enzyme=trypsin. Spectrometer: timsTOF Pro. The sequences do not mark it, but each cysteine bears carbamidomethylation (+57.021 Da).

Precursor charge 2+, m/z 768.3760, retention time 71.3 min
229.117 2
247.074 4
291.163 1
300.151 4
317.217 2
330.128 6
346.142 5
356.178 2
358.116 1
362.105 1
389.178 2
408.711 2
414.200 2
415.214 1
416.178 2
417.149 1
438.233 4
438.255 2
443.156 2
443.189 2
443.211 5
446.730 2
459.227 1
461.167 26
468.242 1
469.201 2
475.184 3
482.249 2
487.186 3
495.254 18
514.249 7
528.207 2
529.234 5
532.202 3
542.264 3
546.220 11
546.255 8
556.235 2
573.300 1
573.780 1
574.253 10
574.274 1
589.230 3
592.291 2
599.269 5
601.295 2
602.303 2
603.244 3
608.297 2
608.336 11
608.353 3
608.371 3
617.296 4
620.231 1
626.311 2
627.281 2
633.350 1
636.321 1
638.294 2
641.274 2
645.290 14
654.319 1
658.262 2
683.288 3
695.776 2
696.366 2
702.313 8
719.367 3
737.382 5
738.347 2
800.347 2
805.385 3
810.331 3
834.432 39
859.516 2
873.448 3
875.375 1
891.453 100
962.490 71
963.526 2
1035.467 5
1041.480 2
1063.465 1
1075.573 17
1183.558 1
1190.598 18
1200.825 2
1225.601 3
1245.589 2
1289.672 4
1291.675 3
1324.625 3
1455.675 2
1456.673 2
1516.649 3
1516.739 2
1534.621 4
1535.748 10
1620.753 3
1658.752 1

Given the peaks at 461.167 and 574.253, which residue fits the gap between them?
The spacing of 113.086 matches leucine or isoleucine (L/I), whose residue mass is 113.084.

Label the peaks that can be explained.
y3 +GSK (291.163) | y4 +F (438.233) | y5 +G (495.254) | y6 +I (608.336) | y7 +E (737.382) | y8 +P (834.432) | y9 +G (891.453) | y10 +A (962.490) | y11 +L (1075.573) | y12 +D (1190.598) | y13 +V (1289.672) | b2 +MD (247.074) | b3 +V (346.142) | b4 +D (461.167) | b5 +L (574.253) | b6 +A (645.290) | b7 +G (702.313) | b10 +PEI (1041.480) | b12 +GF (1245.589) | y7-H2O (719.367) | y8-H2O²⁺ (408.711) | y9-H2O (873.448) | b4-H2O (443.156) | b5-H2O (556.235) | b6-H2O (627.281) | a5 (546.255) | a6 (617.296) | int DL (229.117) | int DVD (330.128) | int DVDL (443.211) | int PEIGFG (601.295)

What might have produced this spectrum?
MDVDLAGPEIGFGSK
P(correct): 99%
Other possibilities: nothing close